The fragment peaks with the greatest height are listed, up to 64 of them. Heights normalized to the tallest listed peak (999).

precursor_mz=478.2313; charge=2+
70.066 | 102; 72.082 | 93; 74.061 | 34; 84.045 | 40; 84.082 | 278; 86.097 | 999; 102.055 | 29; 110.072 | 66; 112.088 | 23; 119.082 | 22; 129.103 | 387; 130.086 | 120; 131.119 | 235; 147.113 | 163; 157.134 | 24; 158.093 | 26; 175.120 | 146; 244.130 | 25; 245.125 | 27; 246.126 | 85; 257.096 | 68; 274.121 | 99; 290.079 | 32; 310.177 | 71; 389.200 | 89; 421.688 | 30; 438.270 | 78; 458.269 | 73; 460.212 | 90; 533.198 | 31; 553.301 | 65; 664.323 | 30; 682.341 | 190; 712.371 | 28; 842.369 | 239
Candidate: LC(cam)EDKYK [firm]
Formula: C41H66N10O14S
Theoretical neutral mass: 954.4481 Da
Explained intensity: 72%
Neutral mass: 954.448 Da
Order taken from the database: none
Assigned peaks:
70.066 | 102 <?>; 72.082 | 93 <?>; 74.061 | 34 <?>; 84.045 | 40 <immonium E-H2O>; 84.082 | 278 <immonium K-NH3>; 86.097 | 999 <immonium L/I>; 102.055 | 29 <immonium E>; 110.072 | 66 <?>; 112.088 | 23 <?>; 119.082 | 22 <?>; 129.103 | 387 <y1-H2O>; 130.086 | 120 <y1-NH3>; 131.119 | 235 <?>; 147.113 | 163 <y1>; 157.134 | 24 <?>; 158.093 | 26 <?>; 175.120 | 146 <?>; 244.130 | 25 <int. DK>; 245.125 | 27 <?>; 246.126 | 85 <a2>; 257.096 | 68 <?>; 274.121 | 99 <b2>; 290.079 | 32 <int. C(cam)E>; 310.177 | 71 <y2>; 389.200 | 89 <?>; 421.688 | 30 <y6++>; 438.270 | 78 <y3>; 458.269 | 73 <?>; 460.212 | 90 <?>; 533.198 | 31 <int. C(cam)EDK>; 553.301 | 65 <y4>; 664.323 | 30 <y5-H2O>; 682.341 | 190 <y5>; 712.371 | 28 <?>; 842.369 | 239 <y6>

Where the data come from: The sample material stems from Mus musculus. Whole brain lysate pretreated with GDP or GTPγS; anti-Gαo or control IgG crosslinked-bead IP; short SDS-PAGE gel plug, in-gel trypsin digestion; nanoACQUITY UPLC C18, Q Exactive Plus DDA HCD. Experimental condition: material: whole brain lysate immunoprecipitate; treatment: anti-Gαo IP, GDP; dose: 100 µM nucleotide; extract: gel plug in-gel tryptic digest. For digestion, trypsin was used. Measured on Q Exactive Plus.